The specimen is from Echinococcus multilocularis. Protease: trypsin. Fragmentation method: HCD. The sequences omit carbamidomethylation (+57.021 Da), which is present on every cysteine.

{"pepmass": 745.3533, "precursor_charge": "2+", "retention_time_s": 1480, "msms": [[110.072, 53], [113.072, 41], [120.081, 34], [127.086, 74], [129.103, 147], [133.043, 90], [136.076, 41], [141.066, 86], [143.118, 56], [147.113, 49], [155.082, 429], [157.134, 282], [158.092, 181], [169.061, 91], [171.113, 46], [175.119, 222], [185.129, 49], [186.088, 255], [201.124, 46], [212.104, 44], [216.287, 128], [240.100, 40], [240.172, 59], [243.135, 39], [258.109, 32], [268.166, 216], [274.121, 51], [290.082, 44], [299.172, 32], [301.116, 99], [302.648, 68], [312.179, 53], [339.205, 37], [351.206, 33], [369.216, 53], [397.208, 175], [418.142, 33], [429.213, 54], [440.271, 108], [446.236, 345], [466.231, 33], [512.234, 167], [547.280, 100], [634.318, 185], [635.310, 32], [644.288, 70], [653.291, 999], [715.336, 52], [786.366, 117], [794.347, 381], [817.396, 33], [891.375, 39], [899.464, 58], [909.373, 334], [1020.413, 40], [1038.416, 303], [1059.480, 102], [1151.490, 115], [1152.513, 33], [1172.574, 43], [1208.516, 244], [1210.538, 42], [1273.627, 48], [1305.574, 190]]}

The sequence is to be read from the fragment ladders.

The neutral mass of the precursor (m/z 745.3533, 2+) is 1488.692 Da.

The y ions, taken from the C-terminus, build up from water plus a proton (19.018):
y1 175.119: +156.101 = R
y ion 446.236: +271.117 = a gap (could be D + R, in either order)
y ion 547.280: +101.044 = T
y ion 634.318: +87.038 = S
y ion 794.347: +160.029 = C(+57.02)
y ion 909.373: +115.026 = D
y ion 1038.416: +129.043 = E
y ion 1151.490: +113.074 = L/I
y ion 1208.516: +57.026 = G
y ion 1305.574: +97.058 = P
MH+ - last y ion: 184.13 = a gap (could be A + L/I, in either order)

b series, N-terminal end first, starting from the mass of a proton (1.007):
b2 185.129: +184.122 = a gap (could be A + L/I, in either order)
b4 339.205: +154.076 = a gap (could be G + P, in either order)

What the steps support is <184.122>PGLEDCST<271.117>R; they leave the rest open. I and L are not distinguished.

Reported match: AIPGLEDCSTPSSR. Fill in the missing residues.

184.122 Da is AI, whose residues add up to 184.121.
271.117 Da is PSS, whose residues add up to 271.117.
Calculated mass 1488.688 Da; observed 1488.692 Da.

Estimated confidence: 99%
Ion assignments:
- 127.086: internal PG-CO
- 133.043: C(cam) immonium
- 143.118: internal GL-CO
- 155.082: internal PG
- 157.134: a2+
- 158.092: y1-NH3+
- 171.113: internal GL
- 175.119: y1+
- 185.129: b2+
- 243.135: internal LE
- 268.166: internal IPG
- 339.205: b4+
- 397.208: internal PGLE
- 429.213: y4-NH3+
- 446.236: y4+
- 512.234: internal PGLED
- 547.280: y5+
- 634.318: y6+
- 644.288: y12-H2O++
- 653.291: y12++
- 794.347: y7+
- 909.373: y8+
- 1020.413: y9-H2O+
- 1038.416: y9+
- 1151.490: y10+
- 1208.516: y11+
- 1210.538: b12-H2O+
- 1305.574: y12+